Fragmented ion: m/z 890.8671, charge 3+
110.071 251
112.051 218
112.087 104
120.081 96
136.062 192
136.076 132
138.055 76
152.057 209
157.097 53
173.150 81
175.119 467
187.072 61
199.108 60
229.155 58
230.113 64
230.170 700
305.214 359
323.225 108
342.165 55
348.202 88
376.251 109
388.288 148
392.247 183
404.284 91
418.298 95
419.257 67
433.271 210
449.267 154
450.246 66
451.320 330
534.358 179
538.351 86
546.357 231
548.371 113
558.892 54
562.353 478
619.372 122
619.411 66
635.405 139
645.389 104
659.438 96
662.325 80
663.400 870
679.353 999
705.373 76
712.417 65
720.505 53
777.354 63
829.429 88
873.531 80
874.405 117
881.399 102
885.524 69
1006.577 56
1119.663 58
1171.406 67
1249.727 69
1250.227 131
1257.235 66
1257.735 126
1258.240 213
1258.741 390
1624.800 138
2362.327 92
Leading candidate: [TMTpro]-QIILEK[TMTpro]EETEELK[TMTpro]R
Posterior probability: 0.90
Other contenders: none found
Molecular formula: C100[13C]21H207N23[15N]6O36
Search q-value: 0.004
Organism: Homo sapiens
Neutral mass: 2669.579 Da
Order taken from the database: L4-E5, K6-E11, L12-K13
Annotation:
112.087 → Imm-R-17
175.119 → y1
305.214 → cleaved tag
433.271 → b1
546.357 → b2
659.438 → b3
720.505 → y3
885.524 → y9^2
1006.577 → y11^2
1119.663 → y13^2

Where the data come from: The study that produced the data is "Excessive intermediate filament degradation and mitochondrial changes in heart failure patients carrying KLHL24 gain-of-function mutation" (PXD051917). Sample organism: Homo sapiens. Digestion: trypsin. The spectra come from Orbitrap Exploris 480, and fragmentation was by HCD.